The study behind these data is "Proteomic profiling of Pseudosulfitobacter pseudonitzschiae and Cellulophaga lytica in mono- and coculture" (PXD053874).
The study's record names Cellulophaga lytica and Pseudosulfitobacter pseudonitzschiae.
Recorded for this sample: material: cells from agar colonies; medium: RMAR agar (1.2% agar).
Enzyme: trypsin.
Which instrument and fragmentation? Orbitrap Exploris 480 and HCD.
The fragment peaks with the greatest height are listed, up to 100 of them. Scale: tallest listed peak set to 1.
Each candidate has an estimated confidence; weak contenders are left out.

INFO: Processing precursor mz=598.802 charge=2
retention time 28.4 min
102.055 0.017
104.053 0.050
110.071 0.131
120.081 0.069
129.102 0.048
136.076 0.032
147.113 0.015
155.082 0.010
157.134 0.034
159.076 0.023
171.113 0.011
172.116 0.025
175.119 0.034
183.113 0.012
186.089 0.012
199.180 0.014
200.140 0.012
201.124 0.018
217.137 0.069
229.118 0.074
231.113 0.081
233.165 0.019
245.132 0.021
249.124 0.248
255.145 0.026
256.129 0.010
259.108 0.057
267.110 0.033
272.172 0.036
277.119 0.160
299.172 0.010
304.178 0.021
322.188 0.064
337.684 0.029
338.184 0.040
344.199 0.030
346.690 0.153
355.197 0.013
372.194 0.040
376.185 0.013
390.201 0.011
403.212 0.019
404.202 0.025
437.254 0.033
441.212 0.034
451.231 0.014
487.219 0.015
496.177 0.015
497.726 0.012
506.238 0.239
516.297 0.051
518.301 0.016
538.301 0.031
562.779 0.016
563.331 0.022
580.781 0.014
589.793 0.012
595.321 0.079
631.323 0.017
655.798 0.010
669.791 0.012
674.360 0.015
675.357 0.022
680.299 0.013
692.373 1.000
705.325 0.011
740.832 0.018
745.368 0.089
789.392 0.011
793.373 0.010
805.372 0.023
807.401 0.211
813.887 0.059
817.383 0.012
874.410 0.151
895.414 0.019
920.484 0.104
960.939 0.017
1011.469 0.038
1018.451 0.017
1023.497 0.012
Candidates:
- EFIDPGTVYR: 0.99
Elemental formula: C55H81N13O17
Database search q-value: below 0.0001
Source protein: TonB-dependent receptor plug (Celly_0665, F0RB98)
Protein positions: 831-840
Residues whose order the peaks leave open: E1-F2
Fragment ions:
  102.06 a1
  120.08 imm. F
  136.08 imm. Y
  155.08 PG internal
  159.08 GT internal
  175.12 y1
  183.11 TV-H2O internal
  201.12 TV internal
  229.12 ID internal
  249.12 a2
  256.13 PGT internal
  259.11 b2-H2O
  277.12 b2
  337.68 y6-H2O^2
  338.18 y2
  346.69 y6^2
  355.20 PGTV internal
  372.19 b3-H2O
  376.19 FID internal
  390.20 b3
  404.20 y7^2
  437.25 y3
  487.22 b4-H2O
  538.30 y4
  589.79 p-H2O^2
  595.32 y5
  674.36 y6-H2O
  692.37 y6
  789.39 y7-H2O
  807.40 y7
  920.48 y8